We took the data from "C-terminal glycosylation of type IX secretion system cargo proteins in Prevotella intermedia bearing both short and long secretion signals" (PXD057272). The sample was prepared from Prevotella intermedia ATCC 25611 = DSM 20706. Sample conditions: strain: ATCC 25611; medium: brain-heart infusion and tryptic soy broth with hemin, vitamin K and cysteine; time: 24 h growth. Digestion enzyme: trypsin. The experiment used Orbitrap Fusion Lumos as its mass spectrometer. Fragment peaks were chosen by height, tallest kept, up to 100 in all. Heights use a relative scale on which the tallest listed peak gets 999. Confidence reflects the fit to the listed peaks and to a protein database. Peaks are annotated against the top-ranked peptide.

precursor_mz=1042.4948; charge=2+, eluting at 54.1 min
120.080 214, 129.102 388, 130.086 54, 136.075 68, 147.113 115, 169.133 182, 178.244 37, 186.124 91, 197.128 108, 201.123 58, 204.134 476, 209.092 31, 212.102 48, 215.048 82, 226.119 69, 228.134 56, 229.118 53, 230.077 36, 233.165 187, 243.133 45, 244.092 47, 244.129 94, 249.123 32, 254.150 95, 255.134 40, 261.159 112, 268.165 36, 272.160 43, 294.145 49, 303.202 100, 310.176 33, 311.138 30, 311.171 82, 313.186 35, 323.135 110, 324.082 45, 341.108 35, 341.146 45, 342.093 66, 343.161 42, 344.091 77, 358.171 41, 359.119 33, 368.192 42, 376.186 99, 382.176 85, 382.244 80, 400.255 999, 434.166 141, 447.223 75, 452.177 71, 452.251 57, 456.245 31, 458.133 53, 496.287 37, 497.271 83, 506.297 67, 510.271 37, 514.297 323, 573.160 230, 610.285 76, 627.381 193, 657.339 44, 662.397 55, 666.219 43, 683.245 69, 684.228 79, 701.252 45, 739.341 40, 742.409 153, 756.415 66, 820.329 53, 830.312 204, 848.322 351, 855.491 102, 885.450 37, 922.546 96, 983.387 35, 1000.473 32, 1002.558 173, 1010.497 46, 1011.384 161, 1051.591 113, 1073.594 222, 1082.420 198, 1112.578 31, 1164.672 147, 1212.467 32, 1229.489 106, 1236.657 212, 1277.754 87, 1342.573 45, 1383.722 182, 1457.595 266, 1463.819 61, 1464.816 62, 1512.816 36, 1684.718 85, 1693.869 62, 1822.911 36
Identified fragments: {"147.11": "y1 +K", "204.13": "y2 +G", "303.20": "y3 +V", "400.26": "y4 +P", "514.30": "y5 +N", "627.38": "y6 +I", "742.41": "y7 +D", "855.49": "y8 +L", "1002.56": "y9 +F", "1073.59": "y10 +A", "1236.66": "y11 +Y", "1383.72": "y12 +F", "756.42": "y13^2+ +K", "215.05": "b2 +C[Pyro-carbamidomethyl]A", "344.09": "b3 +E", "458.13": "b4 +N", "573.16": "b5 +D", "701.25": "b6 +K", "848.32": "b7 +F", "1011.38": "b8 +Y", "1082.42": "b9 +A", "1229.49": "b10 +F", "1342.57": "b11 +L", "1457.60": "b12 +D", "1684.72": "b14 +IN", "129.10": "y1-H2O", "130.09": "y1-NH3", "186.12": "y2-H2O", "382.24": "y4-H2O", "497.27": "y5-NH3", "683.25": "b6-H2O", "684.23": "b6-NH3", "830.31": "b7-H2O", "1212.47": "b10-NH3", "820.33": "a7", "983.39": "a8", "169.13": "internal PV-CO", "197.13": "internal PV", "201.12": "internal LD-CO", "212.10": "internal NP", "228.13": "internal IN", "229.12": "internal LD", "230.08": "internal ND", "233.17": "internal FL-CO", "244.09": "internal EN", "244.13": "internal DK", "254.15": "internal PVG", "261.16": "internal FL", "311.14": "internal FY", "311.17": "internal NPV", "341.11": "internal END-H2O", "343.16": "internal DIN", "358.17": "internal NDK", "359.12": "internal END", "368.19": "internal NPVG", "376.19": "internal FLD", "382.18": "internal FYA", "447.22": "internal AFLD", "456.25": "internal LDIN", "510.27": "internal KFYA", "120.08": "imm. F", "136.08": "imm. Y"}
Suggested sequence: C[Pyro-carbamidomethyl]AENDKFYAFLDINPVGK
Estimated probability: 75%
Precursor neutral mass: 2082.975 Da